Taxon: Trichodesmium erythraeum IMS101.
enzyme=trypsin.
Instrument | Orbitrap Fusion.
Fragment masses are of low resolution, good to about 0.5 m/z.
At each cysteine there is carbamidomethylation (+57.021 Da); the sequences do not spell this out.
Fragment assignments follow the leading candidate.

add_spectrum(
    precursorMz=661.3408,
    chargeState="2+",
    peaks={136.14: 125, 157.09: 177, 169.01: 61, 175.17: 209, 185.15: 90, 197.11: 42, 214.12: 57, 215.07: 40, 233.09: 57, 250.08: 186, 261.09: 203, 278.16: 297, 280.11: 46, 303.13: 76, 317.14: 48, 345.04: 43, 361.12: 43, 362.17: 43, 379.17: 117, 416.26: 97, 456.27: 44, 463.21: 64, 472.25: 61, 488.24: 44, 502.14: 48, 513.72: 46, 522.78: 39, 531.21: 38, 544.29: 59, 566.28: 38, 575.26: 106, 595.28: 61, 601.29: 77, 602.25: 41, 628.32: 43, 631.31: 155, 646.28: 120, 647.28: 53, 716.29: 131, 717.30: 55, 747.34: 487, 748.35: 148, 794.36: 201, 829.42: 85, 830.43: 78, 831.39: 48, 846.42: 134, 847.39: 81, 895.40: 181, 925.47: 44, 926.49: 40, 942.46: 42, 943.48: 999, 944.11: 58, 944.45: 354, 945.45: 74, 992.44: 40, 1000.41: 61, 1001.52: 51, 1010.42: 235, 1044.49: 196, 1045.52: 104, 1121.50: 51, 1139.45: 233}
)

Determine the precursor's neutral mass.
Result 1320.667 Da; calc: (m/z − 1.00728) × 2.

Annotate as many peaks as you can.
136.14 is Y immonium | 157.09 is y1-H2O+ | 175.17 is y1+ | 250.08 is a2+ | 261.09 is b2-NH3+ | 278.16 is b2+ | 361.12 is b3-H2O+ | 362.17 is b3-NH3+ | 379.17 is b3+ | 472.25 is y9++ | 488.24 is y4+ | 522.78 is y10++ | 575.26 is b5+ or y5+ | 628.32 is y6-H2O+ | 646.28 is y6+ | 647.28 is y6+ M+1 | 747.34 is y7+ | 748.35 is y7+ M+1 | 829.42 is y8-NH3+ | 846.42 is y8+ | 847.39 is y8+ M+1 | 925.47 is y9-H2O+ | 943.48 is y9+ | 1044.49 is y10+ | 1045.52 is y10+ M+1

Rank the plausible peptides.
{"NYTPVTASVVDR": "almost certain"}

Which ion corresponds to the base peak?
That peak, m/z 943.48, is y9+: the last 9 residues (PVTASVVDR), charge 1+.

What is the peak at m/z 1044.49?
m/z 1044.49 represents y10+, namely the last 10 residues (TPVTASVVDR), charge 1+.

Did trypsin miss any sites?
Missed sites: 0.

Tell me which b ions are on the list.
b2 and b3.